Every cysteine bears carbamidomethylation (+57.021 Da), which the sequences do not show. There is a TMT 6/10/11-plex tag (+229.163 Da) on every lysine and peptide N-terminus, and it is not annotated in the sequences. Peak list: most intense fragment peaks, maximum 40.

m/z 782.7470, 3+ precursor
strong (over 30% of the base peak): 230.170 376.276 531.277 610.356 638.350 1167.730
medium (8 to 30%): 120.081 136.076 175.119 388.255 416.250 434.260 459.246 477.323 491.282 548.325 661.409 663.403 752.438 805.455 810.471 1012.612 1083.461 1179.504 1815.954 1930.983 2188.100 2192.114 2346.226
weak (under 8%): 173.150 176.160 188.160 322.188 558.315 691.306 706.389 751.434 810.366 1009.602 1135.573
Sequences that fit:
- WN[+0.9840]CIEMDKFWTK: secure
PTMs: deamidation on N2
Chemical formula: C100[13C]12H167N20[15N]3O27S2
Precursor error: +1.5 ppm
Matched intensity: 53%
Backbone bonds with an ion: 8 of 11
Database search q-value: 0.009
Assignments:
- y1, 376.276
- y2, 477.323
- y3, 663.403
- y4, 810.471
- y5, 1167.730
- y10, 1815.954
- y11, 1930.983
- b1, 416.250
- b2, 531.277
- b3, 691.306
- b7, 1179.504
- a1, 388.255
- p, 2346.226
- imm(F), 120.081
- whole tag, 230.170

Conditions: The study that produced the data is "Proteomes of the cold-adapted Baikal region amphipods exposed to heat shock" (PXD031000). Sample conditions: organism: Eulimnogammarus cyaneus; material: whole body; mixed conditions: heat shock (24.6 °C, 24 h), control 6 °C before and after exposition, pooled reference. Enzyme used for proteolysis: trypsin. MS/MS acquired on Q Exactive. The peak lists were processed by MaxQuant, which moves fragments of known charge to their 1+ m/z.